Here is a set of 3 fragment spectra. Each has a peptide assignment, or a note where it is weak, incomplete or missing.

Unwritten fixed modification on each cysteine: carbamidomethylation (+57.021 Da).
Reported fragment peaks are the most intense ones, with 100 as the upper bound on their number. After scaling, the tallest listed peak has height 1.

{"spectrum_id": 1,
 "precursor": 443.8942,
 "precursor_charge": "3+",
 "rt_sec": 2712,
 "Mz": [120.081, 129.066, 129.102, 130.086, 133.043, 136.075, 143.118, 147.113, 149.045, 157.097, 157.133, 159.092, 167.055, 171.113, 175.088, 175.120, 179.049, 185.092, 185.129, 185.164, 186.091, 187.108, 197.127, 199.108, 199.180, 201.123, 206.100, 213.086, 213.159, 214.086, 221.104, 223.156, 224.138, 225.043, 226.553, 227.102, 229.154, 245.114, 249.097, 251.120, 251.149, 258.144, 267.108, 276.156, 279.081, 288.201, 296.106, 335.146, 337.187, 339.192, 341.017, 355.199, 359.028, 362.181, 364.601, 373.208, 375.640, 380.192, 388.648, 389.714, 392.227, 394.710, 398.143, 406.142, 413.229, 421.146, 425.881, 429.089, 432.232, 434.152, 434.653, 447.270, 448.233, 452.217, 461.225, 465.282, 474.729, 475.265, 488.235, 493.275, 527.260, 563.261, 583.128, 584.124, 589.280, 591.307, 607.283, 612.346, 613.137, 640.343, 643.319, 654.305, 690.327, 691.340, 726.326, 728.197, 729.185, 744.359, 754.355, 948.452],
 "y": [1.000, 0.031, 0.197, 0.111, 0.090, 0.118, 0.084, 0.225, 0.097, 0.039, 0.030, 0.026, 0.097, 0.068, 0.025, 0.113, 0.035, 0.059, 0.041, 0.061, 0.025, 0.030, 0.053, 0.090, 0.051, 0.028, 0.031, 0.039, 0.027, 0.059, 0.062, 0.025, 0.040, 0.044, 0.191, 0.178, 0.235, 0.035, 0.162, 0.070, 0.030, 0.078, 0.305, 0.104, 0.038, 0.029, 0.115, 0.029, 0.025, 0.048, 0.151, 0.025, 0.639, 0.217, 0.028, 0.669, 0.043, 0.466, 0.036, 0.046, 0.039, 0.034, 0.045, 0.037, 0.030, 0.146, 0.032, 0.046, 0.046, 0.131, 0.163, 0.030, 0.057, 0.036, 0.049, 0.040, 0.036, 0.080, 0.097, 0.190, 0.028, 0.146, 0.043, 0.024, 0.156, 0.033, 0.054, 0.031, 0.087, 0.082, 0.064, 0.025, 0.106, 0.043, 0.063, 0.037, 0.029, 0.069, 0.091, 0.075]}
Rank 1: EHLIFTTDPEK
How sure: 50%
Alternatives: EHIIFTTDPEK (50%)
Explained peaks for the first candidate: 147.113 is y1; 276.156 is y2; 373.208 is y3; 187.108 is y3++; 488.235 is y4; 589.280 is y5; 690.327 is y6; 267.108 is b2; 380.192 is b3; 493.275 is b4; 640.343 is b5; 129.102 is y1-H2O; 130.086 is y1-NH3; 258.144 is y2-H2O; 355.199 is y3-H2O; 249.097 is b2-H2O; 362.181 is b3-H2O; 475.265 is b4-H2O; 465.282 is a4; 612.346 is a5; 185.092 is internal-DP-CO; 199.108 is internal-PE-CO; 213.086 is internal-DP; 223.156 is internal-HL-CO; 227.102 is internal-PE; 251.149 is internal-HL; 120.081 is F immonium

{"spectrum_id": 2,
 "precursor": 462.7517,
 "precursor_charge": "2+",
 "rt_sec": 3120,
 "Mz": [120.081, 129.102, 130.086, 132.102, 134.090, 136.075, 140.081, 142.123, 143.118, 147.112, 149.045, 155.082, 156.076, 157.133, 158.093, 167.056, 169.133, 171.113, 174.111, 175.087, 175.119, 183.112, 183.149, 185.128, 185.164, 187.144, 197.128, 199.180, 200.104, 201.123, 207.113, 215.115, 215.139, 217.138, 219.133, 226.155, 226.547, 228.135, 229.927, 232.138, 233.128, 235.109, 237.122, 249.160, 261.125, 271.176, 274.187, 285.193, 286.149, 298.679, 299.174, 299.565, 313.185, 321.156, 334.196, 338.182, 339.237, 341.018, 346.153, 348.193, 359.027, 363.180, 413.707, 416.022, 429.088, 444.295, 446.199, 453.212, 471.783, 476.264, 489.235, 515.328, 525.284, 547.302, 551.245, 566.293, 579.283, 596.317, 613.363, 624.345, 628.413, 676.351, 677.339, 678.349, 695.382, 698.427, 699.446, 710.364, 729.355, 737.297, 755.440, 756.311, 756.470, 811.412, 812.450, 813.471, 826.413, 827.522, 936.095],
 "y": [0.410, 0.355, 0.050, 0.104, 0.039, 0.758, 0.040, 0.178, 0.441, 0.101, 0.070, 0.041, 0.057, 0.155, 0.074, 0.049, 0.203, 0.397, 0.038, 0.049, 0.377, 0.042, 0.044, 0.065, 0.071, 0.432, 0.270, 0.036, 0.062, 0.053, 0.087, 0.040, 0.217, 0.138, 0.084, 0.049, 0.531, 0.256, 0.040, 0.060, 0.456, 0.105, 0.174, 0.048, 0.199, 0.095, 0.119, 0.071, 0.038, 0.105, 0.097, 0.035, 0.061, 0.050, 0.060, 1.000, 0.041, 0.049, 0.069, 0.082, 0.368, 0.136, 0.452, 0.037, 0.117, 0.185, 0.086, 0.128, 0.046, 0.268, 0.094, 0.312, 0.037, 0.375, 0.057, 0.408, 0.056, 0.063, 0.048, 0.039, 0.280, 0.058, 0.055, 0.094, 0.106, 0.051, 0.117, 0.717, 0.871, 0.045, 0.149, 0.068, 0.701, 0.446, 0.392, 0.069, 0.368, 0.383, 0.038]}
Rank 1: ITYALMGR
How sure: 99%
Explained peaks: 175.119 is y1; 232.138 is y2; 363.180 is y3; 476.264 is y4; 547.302 is y5; 710.364 is y6; 811.412 is y7; 215.139 is b2; 158.093 is y1-NH3; 215.115 is y2-NH3; 346.153 is y3-NH3; 197.128 is b2-H2O; 187.144 is a2; 348.193 is internal-YAL; 136.075 is Y immonium

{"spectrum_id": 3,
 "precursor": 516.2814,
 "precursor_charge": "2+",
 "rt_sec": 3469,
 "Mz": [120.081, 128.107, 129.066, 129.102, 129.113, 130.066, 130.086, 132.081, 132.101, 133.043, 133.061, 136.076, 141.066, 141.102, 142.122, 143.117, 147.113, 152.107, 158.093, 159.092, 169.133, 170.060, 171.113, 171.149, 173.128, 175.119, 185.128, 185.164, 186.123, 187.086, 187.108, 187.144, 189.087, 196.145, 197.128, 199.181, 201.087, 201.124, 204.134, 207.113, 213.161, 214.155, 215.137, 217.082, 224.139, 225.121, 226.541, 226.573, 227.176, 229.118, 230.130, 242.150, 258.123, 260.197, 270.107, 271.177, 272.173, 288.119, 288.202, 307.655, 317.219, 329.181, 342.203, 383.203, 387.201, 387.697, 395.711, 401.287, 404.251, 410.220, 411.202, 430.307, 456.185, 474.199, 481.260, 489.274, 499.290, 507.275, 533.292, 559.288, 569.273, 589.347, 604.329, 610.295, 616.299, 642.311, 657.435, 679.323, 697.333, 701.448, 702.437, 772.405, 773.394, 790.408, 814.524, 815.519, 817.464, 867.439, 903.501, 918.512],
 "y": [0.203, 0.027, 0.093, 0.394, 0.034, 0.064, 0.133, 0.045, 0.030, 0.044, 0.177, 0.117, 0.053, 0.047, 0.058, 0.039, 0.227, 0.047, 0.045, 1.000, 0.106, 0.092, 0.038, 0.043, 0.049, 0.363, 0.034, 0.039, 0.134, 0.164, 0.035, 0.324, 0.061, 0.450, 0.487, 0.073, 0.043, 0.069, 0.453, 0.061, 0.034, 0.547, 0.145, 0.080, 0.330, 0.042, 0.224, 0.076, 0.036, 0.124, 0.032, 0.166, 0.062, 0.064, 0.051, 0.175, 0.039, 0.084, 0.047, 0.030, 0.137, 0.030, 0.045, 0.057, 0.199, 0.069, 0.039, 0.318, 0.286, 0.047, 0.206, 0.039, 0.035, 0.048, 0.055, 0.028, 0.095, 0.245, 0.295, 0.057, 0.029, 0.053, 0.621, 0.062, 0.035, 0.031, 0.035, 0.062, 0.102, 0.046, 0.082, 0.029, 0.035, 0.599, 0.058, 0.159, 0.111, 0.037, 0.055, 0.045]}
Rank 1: QLWAESLGK
How sure: 99%
Explained peaks: 147.113 is y1; 204.134 is y2; 317.219 is y3; 404.251 is y4; 533.292 is y5; 604.329 is y6; 790.408 is y7; 395.711 is y7++; 903.501 is y8; 242.150 is b2; 129.102 is y1-H2O; 130.086 is y1-NH3; 186.123 is y2-H2O; 187.108 is y2-NH3; 772.405 is y7-H2O; 224.139 is b2-H2O; 225.121 is b2-NH3; 410.220 is b3-H2O; 411.202 is b3-NH3; 481.260 is b4-H2O; 610.295 is b5-H2O; 697.333 is b6-H2O; 867.439 is b8-H2O; 214.155 is a2; 507.275 is precursor-H2O++; 143.117 is internal-LG-CO; 171.113 is internal-LG; 173.128 is internal-SL-CO; 189.087 is internal-ES-CO; 201.087 is internal-AE; 201.124 is internal-SL; 217.082 is internal-ES; 230.130 is internal-WA-CO; 258.123 is internal-WA; 270.107 is internal-AES-H2O; 288.119 is internal-AES; 474.199 is internal-WAES; 159.092 is W immonium

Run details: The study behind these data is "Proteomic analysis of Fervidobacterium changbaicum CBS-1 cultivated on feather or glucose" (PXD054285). Source organism: Fervidobacterium changbaicum. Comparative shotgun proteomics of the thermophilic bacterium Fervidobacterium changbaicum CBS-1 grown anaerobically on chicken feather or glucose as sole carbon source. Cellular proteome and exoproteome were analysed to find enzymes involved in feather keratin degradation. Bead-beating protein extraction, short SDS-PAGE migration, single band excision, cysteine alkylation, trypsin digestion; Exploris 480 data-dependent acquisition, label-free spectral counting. Recorded for this sample: strain: CBS-1; genome: CP026721. Digestion of the proteins employed trypsin. The mass spectrometer used for acquisition was Orbitrap Exploris 480.